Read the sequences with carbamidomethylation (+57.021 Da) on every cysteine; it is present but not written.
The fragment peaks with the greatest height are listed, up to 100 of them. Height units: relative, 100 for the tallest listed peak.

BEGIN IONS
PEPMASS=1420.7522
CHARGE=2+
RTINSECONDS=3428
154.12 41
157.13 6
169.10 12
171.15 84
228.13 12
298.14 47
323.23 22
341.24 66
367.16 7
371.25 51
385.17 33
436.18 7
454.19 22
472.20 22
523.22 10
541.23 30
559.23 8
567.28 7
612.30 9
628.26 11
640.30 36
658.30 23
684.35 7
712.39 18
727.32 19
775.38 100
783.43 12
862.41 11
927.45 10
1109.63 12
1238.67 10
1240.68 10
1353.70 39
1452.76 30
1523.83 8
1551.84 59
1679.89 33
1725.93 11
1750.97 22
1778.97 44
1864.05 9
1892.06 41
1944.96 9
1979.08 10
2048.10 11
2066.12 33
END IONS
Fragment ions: 169.10 int. PA | 228.13 int. VQ | 298.14 int. PAE | 385.17 int. SPAE | 472.20 int. PAESS | 559.23 int. PAESSS | 712.39 b7 | 775.38 y8 | 783.43 b8 | 862.41 y9 | 1109.63 b11 | 1238.67 b12 | 1353.70 b13 | 1452.76 b14 | 1523.83 a15 | 1551.84 b15 | 1679.89 b16 | 1750.97 a17 | 1778.97 b17 | 1864.05 a18 | 1892.06 b18 | 1979.08 b19 | 2048.10 b20-H2O | 2066.12 b20
Top candidate: VLEDALAAIGREDVVQVLSSPAESSSVV
Assignment confidence: 0.90
PTMs: none
Molecular formula: C122H206N32O45
Monoisotopic mass: 2839.4815 Da
Error: +2.9 ppm
Intensity explained: 56%
Cleavages seen: 12 of 27
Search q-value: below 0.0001
Taxon: Mus musculus
Neutral mass: 2839.490 Da
Residues the ladder does not order: V1-A7, I9-R11, P21-V28

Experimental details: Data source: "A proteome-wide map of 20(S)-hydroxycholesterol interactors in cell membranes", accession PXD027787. Organism: Mus musculus. Experimental condition: strain: NIH3T3; material: cell lysate; extract: biotinylated 20(S)-hydroxycholesterol probe pulldown. Peptides were generated by digestion with trypsin. Ion dissociation was performed by HCD.